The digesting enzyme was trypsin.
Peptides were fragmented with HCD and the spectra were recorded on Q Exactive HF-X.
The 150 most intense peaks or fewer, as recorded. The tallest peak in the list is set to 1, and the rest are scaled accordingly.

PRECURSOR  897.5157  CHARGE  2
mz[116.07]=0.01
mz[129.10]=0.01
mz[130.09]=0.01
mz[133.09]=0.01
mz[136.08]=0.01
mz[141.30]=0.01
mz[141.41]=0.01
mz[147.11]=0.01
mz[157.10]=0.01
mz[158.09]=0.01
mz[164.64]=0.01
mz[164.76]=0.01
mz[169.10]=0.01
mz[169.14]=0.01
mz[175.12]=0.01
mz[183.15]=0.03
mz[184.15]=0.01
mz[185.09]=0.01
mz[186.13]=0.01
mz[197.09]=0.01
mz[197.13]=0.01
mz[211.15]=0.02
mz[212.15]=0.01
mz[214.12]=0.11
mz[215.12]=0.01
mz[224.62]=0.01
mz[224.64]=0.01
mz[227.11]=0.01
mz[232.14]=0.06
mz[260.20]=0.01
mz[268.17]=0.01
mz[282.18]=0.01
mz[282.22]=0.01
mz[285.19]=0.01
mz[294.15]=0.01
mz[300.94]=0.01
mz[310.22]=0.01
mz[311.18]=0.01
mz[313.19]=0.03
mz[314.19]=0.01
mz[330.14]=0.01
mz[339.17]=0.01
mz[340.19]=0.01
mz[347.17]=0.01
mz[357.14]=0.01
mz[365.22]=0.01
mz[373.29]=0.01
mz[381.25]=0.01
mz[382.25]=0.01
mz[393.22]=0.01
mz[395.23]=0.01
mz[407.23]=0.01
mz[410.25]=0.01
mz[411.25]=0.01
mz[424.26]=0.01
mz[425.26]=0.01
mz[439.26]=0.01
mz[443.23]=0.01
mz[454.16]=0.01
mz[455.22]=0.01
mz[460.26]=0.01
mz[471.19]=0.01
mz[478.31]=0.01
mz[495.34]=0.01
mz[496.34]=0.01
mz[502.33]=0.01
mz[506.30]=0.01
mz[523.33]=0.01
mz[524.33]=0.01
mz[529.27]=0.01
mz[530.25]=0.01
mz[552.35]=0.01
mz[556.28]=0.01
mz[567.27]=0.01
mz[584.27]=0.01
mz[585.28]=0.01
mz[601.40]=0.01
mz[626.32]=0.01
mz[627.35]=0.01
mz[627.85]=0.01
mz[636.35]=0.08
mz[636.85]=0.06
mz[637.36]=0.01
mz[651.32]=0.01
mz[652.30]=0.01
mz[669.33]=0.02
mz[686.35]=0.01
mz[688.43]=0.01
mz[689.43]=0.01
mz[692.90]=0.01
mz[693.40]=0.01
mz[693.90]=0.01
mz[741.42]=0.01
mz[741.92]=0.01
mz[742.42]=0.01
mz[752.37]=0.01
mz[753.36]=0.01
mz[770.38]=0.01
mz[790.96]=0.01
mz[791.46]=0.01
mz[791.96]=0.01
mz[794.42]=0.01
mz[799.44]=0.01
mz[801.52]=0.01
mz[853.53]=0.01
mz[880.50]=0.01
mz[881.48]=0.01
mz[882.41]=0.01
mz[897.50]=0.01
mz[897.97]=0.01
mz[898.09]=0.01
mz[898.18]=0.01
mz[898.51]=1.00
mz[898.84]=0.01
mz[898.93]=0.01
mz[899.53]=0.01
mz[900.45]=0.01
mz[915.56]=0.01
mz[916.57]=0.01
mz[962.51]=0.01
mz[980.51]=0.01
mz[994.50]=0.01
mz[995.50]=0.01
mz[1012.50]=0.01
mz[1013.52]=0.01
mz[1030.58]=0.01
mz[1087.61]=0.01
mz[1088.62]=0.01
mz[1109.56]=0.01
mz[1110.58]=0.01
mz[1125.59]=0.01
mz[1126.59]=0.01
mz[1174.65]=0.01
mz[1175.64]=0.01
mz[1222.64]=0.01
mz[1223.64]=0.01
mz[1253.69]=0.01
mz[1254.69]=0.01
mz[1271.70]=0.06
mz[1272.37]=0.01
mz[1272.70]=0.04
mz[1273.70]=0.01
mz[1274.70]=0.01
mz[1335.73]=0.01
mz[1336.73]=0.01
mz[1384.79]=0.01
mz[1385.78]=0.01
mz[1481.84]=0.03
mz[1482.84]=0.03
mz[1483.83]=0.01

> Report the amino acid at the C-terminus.
K, that is, lysine.

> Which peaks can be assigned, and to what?
147.11 -> y1 | 260.20 -> y2 | 373.29 -> y3 | 502.33 -> y4 | 601.40 -> y5 | 688.43 -> y6 | 801.52 -> y7 | 915.56 -> y8 | 1030.58 -> y9 | 1087.61 -> y10 | 1174.65 -> y11 | 1271.70 -> y12 | 636.35 -> y12++ | 1384.79 -> y13 | 692.90 -> y13++ | 1481.84 -> y14 | 741.42 -> y14++ | 790.96 -> y15++ | 214.12 -> b2 | 313.19 -> b3 | 410.25 -> b4 | 523.33 -> b5 | 129.10 -> y1-H2O | 130.09 -> y1-NH3 | 1253.69 -> y12-H2O | 627.35 -> y12-H2O++ | 197.09 -> b2-NH3 | 393.22 -> b4-NH3 | 506.30 -> b5-NH3 | 186.13 -> a2 | 285.19 -> a3 | 495.34 -> a5 | 157.10 -> int. PS-CO | 169.14 -> int. VP-CO | 183.15 -> int. PL-CO | 185.09 -> int. PS | 197.13 -> int. VP | 211.15 -> int. PL | 310.22 -> int. VPL | 311.18 -> int. NVP | 357.14 -> int. PSGD | 395.23 -> int. PLPS | 424.26 -> int. NVPL | 471.19 -> int. PSGDN | 584.27 -> int. PSGDNI | 184.15 -> int. PL-CO 13C | 212.15 -> int. PL 13C | 215.12 -> b2 13C | 314.19 -> b3 13C | 411.25 -> b4 13C | 425.26 -> int. NVPL 13C | 496.34 -> a5 13C | 524.33 -> b5 13C | 585.28 -> int. PSGDNI 13C | 627.85 -> y12-H2O++ 13C | 636.85 -> y12++ 13C | 637.36 -> y12++ 13C2 | 689.43 -> y6 13C | 693.40 -> y13++ 13C | 693.90 -> y13++ 13C2 | 741.92 -> y14++ 13C | 742.42 -> y14++ 13C2 | 791.46 -> y15++ 13C | 791.96 -> y15++ 13C2 | 916.57 -> y8 13C | 1088.62 -> y10 13C | 1254.69 -> y12-H2O 13C | 1272.70 -> y12 13C | 1273.70 -> y12 13C2 | 1274.70 -> y12 13C3 | 1385.78 -> y13 13C | 1482.84 -> y14 13C | 1483.83 -> y14 13C2

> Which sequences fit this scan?
VNVPLPSGDNISVEILK (confidence 99%)

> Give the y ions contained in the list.
y1, y2, y3, y4, y5, y6, y7, y8, y9, y10, y11, y12, y13, y14 and y15.

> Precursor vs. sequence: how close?
The error is +13.0 ppm relative to the theoretical m/z of 897.5040.

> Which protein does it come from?
Transcription elongation factor GreA (greA, A0AB35FXM0, Leuconostoc gelidum), residues 141 to 157; the same sequence is also encoded elsewhere (other genes: 1).

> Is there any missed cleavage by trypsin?
Missed cleavages: none.